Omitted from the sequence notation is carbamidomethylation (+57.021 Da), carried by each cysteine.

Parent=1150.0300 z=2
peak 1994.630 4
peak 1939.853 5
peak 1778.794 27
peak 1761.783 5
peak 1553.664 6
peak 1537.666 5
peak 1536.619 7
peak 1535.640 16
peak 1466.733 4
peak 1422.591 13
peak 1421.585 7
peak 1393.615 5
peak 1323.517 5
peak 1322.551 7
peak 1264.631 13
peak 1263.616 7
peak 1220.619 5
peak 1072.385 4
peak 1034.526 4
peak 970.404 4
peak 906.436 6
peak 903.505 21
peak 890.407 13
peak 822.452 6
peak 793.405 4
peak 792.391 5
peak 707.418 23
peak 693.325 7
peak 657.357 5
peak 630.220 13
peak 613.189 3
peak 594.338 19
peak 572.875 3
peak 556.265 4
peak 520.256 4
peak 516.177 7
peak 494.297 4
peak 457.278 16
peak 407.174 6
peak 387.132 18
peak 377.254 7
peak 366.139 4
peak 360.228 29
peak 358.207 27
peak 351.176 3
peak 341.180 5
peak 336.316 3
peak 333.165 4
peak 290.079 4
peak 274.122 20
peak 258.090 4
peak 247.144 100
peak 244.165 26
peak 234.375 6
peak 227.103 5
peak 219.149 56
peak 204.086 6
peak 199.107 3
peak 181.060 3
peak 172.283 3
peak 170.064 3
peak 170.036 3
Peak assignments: int(PE-CO) at 199.107, a2 at 219.149, int(PE) at 227.103, y2 at 244.165, b2 at 247.144, int(CP) at 258.090, int(LC) at 274.122, int(EC) at 290.079, y3-NH3 at 341.180, int(HVN) at 351.176, y3 at 358.207, b3 at 360.228, int(CPE) at 387.132, y4 at 457.278, int(PECE) at 516.177, b4 at 520.256, int(PETDL) at 556.265, y5 at 594.338, int(PECEN) at 630.220, y6 at 707.418, y7 at 822.452, y9-H2O at 1034.526, y11 at 1263.616, y15-NH3 at 1761.783, y15 at 1778.794
Possible identities: {"FVLCPECENPETDLHVNPK picked at isotope +1": 0.85}
Molecular formula: C99H152N26O33S2 | Calculated mass: 2297.0457 Da | Intensity explained: 66% | Protein match: Eukaryotic translation initiation factor 5 (EIF5, P55010) | Precursor neutral mass: 2298.045 Da (M+1 peak)

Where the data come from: The origin of the sample is Homo sapiens. Conditions of this sample: material: lung tissue; clinical group: lung squamous cell carcinoma tumor; method: label-free LC-MS/MS, Q Exactive, basic reversed-phase fractionation; fraction: bRPLC fraction 11. Protein cleavage by trypsin. Frag. method: HCD.